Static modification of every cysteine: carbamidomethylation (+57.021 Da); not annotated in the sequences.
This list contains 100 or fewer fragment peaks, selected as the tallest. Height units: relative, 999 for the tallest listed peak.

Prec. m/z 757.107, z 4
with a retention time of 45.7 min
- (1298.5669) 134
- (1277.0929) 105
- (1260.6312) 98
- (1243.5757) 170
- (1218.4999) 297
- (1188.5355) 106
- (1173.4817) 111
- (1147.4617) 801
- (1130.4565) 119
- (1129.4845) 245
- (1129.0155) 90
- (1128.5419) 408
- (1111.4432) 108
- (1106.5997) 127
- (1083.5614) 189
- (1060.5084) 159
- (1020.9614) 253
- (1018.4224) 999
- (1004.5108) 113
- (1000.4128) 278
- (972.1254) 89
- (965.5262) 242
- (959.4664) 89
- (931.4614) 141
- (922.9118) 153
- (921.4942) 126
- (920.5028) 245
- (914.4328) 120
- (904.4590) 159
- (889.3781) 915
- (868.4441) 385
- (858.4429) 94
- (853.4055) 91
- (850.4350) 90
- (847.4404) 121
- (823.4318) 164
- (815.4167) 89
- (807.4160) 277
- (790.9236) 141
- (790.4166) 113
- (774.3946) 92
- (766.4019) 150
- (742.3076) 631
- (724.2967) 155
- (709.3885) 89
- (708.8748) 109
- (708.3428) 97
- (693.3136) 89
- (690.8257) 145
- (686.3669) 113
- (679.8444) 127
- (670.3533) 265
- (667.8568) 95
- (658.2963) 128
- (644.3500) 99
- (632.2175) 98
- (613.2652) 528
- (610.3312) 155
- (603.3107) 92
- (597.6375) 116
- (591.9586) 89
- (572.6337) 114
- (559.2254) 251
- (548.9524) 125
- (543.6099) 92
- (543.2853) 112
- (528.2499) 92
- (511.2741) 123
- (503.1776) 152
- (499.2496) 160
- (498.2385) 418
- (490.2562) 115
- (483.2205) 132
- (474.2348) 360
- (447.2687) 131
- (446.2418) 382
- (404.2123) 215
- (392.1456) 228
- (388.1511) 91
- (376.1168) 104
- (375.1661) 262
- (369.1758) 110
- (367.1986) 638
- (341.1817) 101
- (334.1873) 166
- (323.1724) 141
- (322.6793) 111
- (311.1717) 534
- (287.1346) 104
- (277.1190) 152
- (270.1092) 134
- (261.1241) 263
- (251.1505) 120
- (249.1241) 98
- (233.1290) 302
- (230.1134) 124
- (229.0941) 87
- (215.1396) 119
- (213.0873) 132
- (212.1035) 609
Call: YPNVPVHIYKPDGVNNAEEFEDMYGK [99%]
Formula: C137H197N33O43S; Monoisotopic mass: 3024.3964 Da; Backbone bonds with an ion: 17 of 25; Protein: 3'-phosphoadenylylsulfate reductase (FUG_LOCUS605, A0A4E9E4Z9); Species: Gibberella zeae; Residues the ladder does not order: Y1-P2, P5-V6, K10-V14, Y24-K26
Fragment matches:
mz,ion
367.1986,y3
498.2385,y4
613.2652,y5
742.3076,y6
889.3781,y7
1018.4224,y8
1147.4617,y9
1218.4999,y10
261.1241,b2
375.1661,b3
474.2348,b4
670.3533,b6
807.4160,b7
404.2123,b7 2+
920.5028,b8
1083.5614,b9
790.4166,b14 2+
847.4404,b15 2+
904.4590,b16 2+
603.3107,b16 3+
1004.5108,b18 2+
724.2967,y6-H2O
1000.4128,y8-H2O
931.4614,b17-NH3 2+
1060.5084,b19-NH3 2+
233.1290,a2
446.2418,a4
212.1035,PN internal
213.0873,PD internal
229.0941,NN internal
249.1241,EF-CO internal
251.1505,HI internal
270.1092,PDG internal
277.1190,EF internal
311.1717,PNV internal
334.1873,PVH internal
341.1817,KPD internal
369.1758,PDGV internal
376.1168,EDM internal
392.1456,FED internal
447.2687,PVHI internal
483.2205,PDGVN internal
610.3312,PVHIY internal
644.3500,PNVPVH internal
790.9236,b14 2+ iso1

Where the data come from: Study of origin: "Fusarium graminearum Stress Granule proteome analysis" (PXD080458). The sample was taken from Fusarium graminearum. Recorded for this sample: extract: stress granule-enriched fraction. Protein digestion was performed with trypsin. The spectra were recorded on Q Exactive.